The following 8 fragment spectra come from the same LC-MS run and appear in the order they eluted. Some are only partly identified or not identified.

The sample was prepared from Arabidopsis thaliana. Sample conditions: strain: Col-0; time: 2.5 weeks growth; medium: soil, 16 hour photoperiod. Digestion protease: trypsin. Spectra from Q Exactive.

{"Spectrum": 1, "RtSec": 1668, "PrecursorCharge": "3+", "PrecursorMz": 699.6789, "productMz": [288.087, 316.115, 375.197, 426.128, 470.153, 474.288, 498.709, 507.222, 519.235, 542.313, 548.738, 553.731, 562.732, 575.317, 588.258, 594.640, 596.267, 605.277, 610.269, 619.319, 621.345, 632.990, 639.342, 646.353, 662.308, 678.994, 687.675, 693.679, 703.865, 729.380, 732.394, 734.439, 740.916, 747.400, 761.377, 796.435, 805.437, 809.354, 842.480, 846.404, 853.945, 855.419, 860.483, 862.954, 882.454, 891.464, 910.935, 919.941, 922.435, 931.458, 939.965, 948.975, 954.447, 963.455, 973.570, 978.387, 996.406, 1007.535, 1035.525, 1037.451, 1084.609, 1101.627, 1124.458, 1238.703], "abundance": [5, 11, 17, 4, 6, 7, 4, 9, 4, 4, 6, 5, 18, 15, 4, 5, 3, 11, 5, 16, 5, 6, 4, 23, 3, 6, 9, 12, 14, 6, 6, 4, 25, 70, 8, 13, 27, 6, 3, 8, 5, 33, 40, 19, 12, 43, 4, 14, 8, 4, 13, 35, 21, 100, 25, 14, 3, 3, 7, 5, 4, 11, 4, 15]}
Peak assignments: 375.197 y4; 575.317 y6 +TV; 646.353 y7 +A; 747.400 y8 +T; 860.483 y9 +I; 973.570 y10 +L; 1101.627 y11 +Q; 1238.703 y12 +H; 740.916 y15^2+ +GGK; 805.437 y16^2+ +E; 862.954 y17^2+ +D; 891.464 y18^2+ +G; 594.640 y18^3+; 948.975 y19^2+ +D; 632.990 y19^3+; 316.115 b3 +[+27.9949]-TAD; 996.406 b10; 498.709 b10^2+; 1124.458 b11 +Q; 562.732 b11^2+; 729.380 y8-18; 842.480 y9-18; 1084.609 y11-17; 542.313 y11-18^2+; 732.394 y15-17^2+; 796.435 y16-18^2+; 853.945 y17-18^2+; 882.454 y18-18^2+; 939.965 y19-18^2+; 470.153 b5-18; 978.387 b10-18; 553.731 b11-18^2+; 610.269 b12-18^2+; 693.679 p-18^3+
Peptide: [+27.9949]-TADGDEGGKHQLITATVNGGK (low, 50%) / T[+27.9949]ADGDEGGKHQLITATVNGGK (very low, 35%) / none of these (very low, 15%)
Positional isomers that this scan does not fully resolve.
Precursor neutral mass: 2096.015 Da

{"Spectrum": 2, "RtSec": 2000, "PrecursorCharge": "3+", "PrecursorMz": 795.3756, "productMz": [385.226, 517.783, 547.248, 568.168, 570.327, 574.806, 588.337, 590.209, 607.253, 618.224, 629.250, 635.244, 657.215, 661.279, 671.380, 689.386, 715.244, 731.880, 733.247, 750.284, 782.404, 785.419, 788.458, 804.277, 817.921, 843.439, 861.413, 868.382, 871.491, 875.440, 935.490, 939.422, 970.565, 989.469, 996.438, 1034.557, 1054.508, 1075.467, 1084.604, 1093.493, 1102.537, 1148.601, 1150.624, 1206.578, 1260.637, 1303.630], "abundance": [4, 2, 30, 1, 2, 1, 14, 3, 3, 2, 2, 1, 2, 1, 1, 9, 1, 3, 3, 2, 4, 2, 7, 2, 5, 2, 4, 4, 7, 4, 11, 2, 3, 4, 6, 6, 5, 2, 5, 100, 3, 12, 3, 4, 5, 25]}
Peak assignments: 588.337 y5; 689.386 y6 +T; 788.458 y7 +V; 935.490 y8 +M[+15.9949]; 1034.557 y9 +V; 517.783 y9^2+; 1148.601 y10 +N; 574.806 y10^2+; 731.880 y13^2+ +SNL; 782.404 y14^2+ +T; 817.921 y15^2+ +A; 875.440 y16^2+ +D; 1054.508 y19^2+ +D[-18.0106]NF; 635.244 b5; 750.284 b6 +D; 570.327 y5-18; 671.380 y6-18; 871.491 y8-64; 970.565 y9-64; 1084.604 y10-64; 843.439 y16-64^2+; 618.224 b5-17; 733.247 b6-17; 804.277 b7-17; 607.253 a5
Peptide: FED[-18.0106]NFDATSNLNVM[+15.9949]VTPTDKK (fairly high, 85%) / none of these (very low, 15%)
Molecular formula: C103H158N26O37S; Protein: Oxygen-evolving enhancer protein 2-1, chloroplastic (PSBP1, Q42029); Precursor neutral mass: 2383.105 Da

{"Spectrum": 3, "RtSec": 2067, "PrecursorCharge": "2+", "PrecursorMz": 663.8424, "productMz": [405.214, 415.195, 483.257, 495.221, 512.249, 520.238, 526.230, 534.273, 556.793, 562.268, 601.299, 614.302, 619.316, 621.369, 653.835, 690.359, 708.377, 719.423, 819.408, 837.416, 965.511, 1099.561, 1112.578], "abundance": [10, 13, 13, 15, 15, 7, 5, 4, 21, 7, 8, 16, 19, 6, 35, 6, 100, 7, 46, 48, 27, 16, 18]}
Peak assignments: 512.249 y3 +W[+31.9898]FK; 708.377 y5 +PV; 837.416 y6 +E; 965.511 y7 +K; 483.257 y7^2+; 1112.578 y8 +F; 556.793 y8^2+; 614.302 y9^2+ +D; 619.316 b5; 495.221 y3-17; 819.408 y6-18; 601.299 b5-18; 405.214 int FKE; 415.195 int PVW[+31.9898]; 520.238 int DFKE; 562.268 int PVW[+31.9898]F
Peptide: VDFKEPVW[+31.9898]FK (fairly high, 85%) / none of these (very low, 15%)
Molecular formula: C65H91N13O17; Protein: Chlorophyll a-b binding protein 3, chloroplastic (LHCB3, Q9S7M0); Precursor neutral mass: 1325.670 Da

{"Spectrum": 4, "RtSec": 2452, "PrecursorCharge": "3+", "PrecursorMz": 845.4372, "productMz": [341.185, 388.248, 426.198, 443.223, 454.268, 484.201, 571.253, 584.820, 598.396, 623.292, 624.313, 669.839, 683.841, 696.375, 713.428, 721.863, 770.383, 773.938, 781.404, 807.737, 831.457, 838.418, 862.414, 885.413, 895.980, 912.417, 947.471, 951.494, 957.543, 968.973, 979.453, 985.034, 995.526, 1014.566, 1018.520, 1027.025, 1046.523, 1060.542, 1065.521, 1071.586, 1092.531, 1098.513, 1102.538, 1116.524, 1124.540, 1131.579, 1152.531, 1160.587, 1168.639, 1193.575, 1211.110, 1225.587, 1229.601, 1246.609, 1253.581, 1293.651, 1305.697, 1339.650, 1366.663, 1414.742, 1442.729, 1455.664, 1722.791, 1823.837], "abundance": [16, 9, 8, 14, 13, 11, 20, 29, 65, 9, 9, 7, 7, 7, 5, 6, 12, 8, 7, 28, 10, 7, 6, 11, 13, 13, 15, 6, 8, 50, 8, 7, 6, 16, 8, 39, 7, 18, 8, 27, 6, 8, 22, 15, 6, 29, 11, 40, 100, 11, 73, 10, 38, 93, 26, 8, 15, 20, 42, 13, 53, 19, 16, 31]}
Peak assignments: 598.396 y6; 713.428 y7 +D; 957.543 y9 +PF; 1014.566 y10 +G; 1071.586 y11 +G; 1168.639 y12 +P; 584.820 y12^2+; 1305.697 y13 +H; 773.938 y15^2+ +KL; 831.457 y16^2+ +D; 895.980 y17^2+ +E; 1027.025 y19^2+ +DF; 1160.587 y22^2+ +N[-17.0265]GL; 1211.110 y23^2+ +T; 1116.524 b10; 1229.601 b11 +L; 1366.663 b12 +H; 683.841 b12^2+; 968.973 b18^2+; 1102.538 b21^2+ +PLG; 1018.520 y19-17^2+; 1098.513 b10-18; 1065.521 b20-17^2+; 571.253 int PGGPFD
Peptide: ITN[-17.0265]GLDFEDKLHPGGPFDPLGLAK (medium, 70%) / none of these (very low, 30%)
Precursor neutral mass: 2533.290 Da

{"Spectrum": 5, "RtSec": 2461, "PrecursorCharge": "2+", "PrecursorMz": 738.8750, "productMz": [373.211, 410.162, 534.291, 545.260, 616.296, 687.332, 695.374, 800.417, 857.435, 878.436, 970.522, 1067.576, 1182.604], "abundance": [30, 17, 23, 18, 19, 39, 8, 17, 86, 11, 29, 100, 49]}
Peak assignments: 373.211 y3 +PEK; 545.260 y4 +D[+57.0215]; 616.296 y5 +A; 687.332 y6 +A; 800.417 y7 +L; 857.435 y8 +G; 970.522 y9 +L; 1067.576 y10 +P; 534.291 y10^2+; 1182.604 y11 +D
Peptide: FFDPLGLAAD[+57.0215]PEK (medium, 65%) / none of these (very low, 35%)
Precursor neutral mass: 1475.735 Da

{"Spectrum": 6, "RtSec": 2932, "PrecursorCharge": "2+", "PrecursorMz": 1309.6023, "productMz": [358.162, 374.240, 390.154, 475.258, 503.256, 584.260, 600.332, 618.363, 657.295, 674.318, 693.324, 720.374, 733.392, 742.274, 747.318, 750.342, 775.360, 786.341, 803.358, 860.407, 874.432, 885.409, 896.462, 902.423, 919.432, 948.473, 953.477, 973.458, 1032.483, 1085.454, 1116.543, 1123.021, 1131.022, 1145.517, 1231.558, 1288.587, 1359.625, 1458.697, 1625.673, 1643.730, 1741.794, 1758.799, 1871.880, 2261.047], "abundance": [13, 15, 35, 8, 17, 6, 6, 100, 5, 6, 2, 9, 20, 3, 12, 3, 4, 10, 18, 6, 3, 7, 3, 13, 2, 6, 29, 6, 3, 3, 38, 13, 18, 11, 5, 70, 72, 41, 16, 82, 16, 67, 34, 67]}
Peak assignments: 374.240 y4; 618.363 y6 +PF; 733.392 y7 +D; 896.462 y8 +Y; 953.477 y9 +G; 1116.543 y10 +Y; 1231.558 y11 +D; 1288.587 y12 +G; 1359.625 y13 +A; 1458.697 y14 +V; 1758.799 y17 +NGE; 1871.880 y18 +L; 2261.047 y21 +PEY; 1131.022 y21^2+; 358.162 b3 +S[+27.9949]EI; 584.260 b5 +PE; 747.318 b6 +Y; 860.407 b7 +L; 1741.794 y17-17; 674.318 int PEYLNG
Peptide: S[+27.9949]EIPEYLNGEVAGDYGYDPFGLGK (low, 60%) / [+27.9949]-SEIPEYLNGEVAGDYGYDPFGLGK (very low, 25%) / none of these (very low, 15%)
Positional isomers that this scan does not fully resolve.
Precursor neutral mass: 2617.190 Da

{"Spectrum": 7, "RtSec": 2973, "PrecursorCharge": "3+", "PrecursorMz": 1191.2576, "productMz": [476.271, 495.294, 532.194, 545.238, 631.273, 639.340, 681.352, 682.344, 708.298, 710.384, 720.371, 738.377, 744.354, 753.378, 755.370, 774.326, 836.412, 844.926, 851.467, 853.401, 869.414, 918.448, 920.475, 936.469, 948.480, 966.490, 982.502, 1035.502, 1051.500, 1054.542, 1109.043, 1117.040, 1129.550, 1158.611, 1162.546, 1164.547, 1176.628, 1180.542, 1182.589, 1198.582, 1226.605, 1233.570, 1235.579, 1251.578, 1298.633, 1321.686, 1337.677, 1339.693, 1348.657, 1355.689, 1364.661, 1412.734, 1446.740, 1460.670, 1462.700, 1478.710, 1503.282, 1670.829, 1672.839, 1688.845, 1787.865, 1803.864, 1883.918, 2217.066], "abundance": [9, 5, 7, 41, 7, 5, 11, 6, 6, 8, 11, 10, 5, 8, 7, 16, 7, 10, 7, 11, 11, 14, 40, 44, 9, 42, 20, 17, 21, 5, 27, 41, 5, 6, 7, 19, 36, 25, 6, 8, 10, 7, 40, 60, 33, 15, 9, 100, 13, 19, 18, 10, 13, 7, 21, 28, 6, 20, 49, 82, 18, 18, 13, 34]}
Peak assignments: -
Peptide: not identified
Precursor neutral mass: 3570.751 Da

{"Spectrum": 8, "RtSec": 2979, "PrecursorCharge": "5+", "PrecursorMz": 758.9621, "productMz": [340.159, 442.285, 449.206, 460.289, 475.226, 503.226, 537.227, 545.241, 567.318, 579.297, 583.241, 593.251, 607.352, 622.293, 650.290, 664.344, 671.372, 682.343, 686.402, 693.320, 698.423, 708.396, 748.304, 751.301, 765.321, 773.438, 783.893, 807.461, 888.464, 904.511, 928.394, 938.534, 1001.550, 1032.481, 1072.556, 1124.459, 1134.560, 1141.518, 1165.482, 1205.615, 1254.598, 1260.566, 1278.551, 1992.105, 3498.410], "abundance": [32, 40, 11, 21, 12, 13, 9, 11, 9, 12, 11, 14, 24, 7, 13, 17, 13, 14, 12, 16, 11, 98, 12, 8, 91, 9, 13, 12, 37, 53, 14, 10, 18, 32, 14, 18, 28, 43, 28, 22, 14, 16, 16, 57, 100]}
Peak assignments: 607.352 y5; 708.396 y6 +T; 807.461 y7 +V; 904.511 y8 +P; 1134.560 y10 +DD; 1205.615 y11 +A; 537.227 b5; 693.320 b7 +GV; 1165.482 b12; 1278.551 b13 +L; 1001.550 y9-18; 1260.566 b13-18; 449.206 int TFAE; 503.226 int PGGQY; 567.318 int PLGLAD
Peptide: INGLDGVGEGNDLYPGGQYFDPLGLADDPVTFAELK with an aluminium ion in place of three protons (+23.958 Da); the site is not settled (low, 40%) / none of these (low, 60%)
Precursor neutral mass: 3789.774 Da